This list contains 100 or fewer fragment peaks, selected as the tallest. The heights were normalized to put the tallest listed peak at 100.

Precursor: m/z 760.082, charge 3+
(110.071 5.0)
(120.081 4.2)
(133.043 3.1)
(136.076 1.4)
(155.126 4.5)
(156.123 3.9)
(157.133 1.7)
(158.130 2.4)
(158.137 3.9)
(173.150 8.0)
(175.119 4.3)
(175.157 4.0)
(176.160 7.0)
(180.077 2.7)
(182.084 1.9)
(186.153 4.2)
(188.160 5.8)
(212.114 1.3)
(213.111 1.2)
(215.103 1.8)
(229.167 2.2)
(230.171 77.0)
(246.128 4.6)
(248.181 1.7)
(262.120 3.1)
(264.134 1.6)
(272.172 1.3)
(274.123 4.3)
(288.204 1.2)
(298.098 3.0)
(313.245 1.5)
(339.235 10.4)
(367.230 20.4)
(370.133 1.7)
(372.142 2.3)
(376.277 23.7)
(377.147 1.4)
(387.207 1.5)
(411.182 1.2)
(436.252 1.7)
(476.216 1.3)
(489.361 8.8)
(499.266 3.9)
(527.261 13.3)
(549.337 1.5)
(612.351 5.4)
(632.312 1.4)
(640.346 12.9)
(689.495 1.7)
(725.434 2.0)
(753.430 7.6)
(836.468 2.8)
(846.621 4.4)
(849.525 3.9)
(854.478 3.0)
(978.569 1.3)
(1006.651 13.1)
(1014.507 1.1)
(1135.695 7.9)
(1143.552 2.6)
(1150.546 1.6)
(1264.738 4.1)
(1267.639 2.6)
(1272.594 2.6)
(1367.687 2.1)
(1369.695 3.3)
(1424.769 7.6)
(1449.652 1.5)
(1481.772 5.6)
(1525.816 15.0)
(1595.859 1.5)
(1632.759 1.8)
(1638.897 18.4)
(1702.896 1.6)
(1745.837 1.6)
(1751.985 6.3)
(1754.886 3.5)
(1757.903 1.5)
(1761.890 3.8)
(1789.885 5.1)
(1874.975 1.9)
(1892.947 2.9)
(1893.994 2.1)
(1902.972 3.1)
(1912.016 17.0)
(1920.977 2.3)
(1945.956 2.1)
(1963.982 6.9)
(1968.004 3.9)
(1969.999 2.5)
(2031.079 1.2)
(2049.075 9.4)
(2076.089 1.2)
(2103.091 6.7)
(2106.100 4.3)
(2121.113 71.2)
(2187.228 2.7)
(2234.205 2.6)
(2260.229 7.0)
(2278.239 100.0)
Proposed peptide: (+229.16)-HC(+57.02)LLTC(+57.02)EEC(+57.02)K(+229.16)IK(+229.16) (confidence 0.99)
Modifications: a TMT 6/10/11-plex tag on the N-terminus, carbamidomethylation on C2, carbamidomethylation on C6, carbamidomethylation on C9, a TMT 6/10/11-plex tag on K10 and a TMT 6/10/11-plex tag on K12
Calculated monoisotopic mass: 2277.2252 Da
Backbone bonds with an ion: 11 of 11
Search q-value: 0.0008
Protein's organism: Homo sapiens
Neutral mass: 2277.224 Da
Stretches of unproven order: none
Interpreted peaks:
- 110.071: immonium H
- 133.043: immonium C(cam)
- 230.171: tag ion
- 264.134: b2 2+
- 339.235: a1
- 367.230: b1
- 376.277: y1
- 387.207: internal-C(+57.02)LL
- 489.361: y2
- 499.266: a2
- 527.261: b2
- 612.351: a3
- 640.346: b3
- 725.434: a4
- 753.430: b4
- 836.468: b5-H2O
- 846.621: y3
- 854.478: b5
- 1006.651: y4
- 1014.507: b6
- 1135.695: y5
- 1143.552: b7
- 1264.738: y6
- 1272.594: b8
- 1424.769: y7
- 1525.816: y8
- 1638.897: y9
- 1751.985: y10
- 1761.890: a10
- 1789.885: b10
- 1874.975: a11
- 1893.994: y11-H2O
- 1902.972: b11
- 1912.016: y11
- 2278.239: precursor

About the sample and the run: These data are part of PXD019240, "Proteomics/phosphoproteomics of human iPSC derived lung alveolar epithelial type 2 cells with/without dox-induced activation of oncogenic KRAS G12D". The sample is from Homo sapiens. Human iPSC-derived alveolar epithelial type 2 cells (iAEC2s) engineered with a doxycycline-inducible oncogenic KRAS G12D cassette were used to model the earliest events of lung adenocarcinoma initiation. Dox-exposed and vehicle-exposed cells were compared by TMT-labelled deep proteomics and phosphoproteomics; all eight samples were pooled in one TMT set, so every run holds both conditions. The sample: strain: iPSC line with NKX2-1 GFP and SFTPC tdTomato reporters; material: iPSC-derived alveolar epithelial type 2 cells; genotype: doxycycline-inducible KRAS G12D in AAVS1; extract: whole proteome; tmt mix: doxycycline vs vehicle. Proteolytic enzyme: trypsin. Instrument | Q Exactive HF-X. The software merged each recognised isotope cluster into one peak at charge 1.